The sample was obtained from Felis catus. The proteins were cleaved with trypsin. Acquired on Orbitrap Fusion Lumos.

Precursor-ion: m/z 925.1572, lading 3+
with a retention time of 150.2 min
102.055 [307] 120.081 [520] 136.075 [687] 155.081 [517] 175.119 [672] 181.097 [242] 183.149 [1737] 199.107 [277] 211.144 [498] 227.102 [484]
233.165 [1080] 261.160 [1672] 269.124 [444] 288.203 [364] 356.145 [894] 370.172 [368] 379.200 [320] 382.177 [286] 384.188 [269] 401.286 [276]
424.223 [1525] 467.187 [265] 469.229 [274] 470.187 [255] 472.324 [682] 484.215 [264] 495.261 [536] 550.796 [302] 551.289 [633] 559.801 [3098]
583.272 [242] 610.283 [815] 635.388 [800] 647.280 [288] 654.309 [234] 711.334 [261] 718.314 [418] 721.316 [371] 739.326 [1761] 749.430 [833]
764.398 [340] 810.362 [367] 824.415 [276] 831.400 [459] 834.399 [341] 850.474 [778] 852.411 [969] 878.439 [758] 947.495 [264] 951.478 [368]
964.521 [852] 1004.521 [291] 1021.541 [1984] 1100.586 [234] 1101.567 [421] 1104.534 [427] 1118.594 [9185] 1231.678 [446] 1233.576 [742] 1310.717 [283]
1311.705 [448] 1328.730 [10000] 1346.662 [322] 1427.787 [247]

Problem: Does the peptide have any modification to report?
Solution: No modification to report.

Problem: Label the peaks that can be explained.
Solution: E immonium (102.055) | F immonium (120.081) | Y immonium (136.075) | int(GP) (155.081) | y1 (175.119) | int(PT-H2O) (181.097) | int(PI-CO) (183.149) | int(PT) (199.107) | int(PI) (211.144) | int(PE) (227.102) | a2 (233.165) | b2 (261.160) | int(PGN) (269.124) | y2 (288.203) | int(PEE) (356.145) | int(PGNT) (370.172) | int(FYA) (382.177) | int(PTAGG) (384.188) | y3 (401.286) | b3 (424.223) | int(PEEL) (469.229) | y4 (472.324) | int(PGNTN) (484.215) | b4 (495.261) | y10-H2O 2+ (550.796) | y10-NH3 2+ (551.289) | y10 2+ (559.801) | y5 (635.388) | int(PGNTNY) (647.280) | y6 (749.430) | b7 (764.398) | y7 (850.474) | b9 (878.439) | y8-NH3 (947.495) | y8 (964.521) | y9-NH3 (1004.521) | y9 (1021.541) | y10-H2O (1100.586) | y10-NH3 (1101.567) | b11 (1104.534) | y10 (1118.594) | y11 (1231.678) | b12 (1233.576) | y12-H2O (1310.717) | y12-NH3 (1311.705) | y12 (1328.730) | b13 (1346.662) | y13 (1427.787)

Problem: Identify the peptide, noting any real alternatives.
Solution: LFYAPTAGGPEELVPIPGNTNYAILR - 99%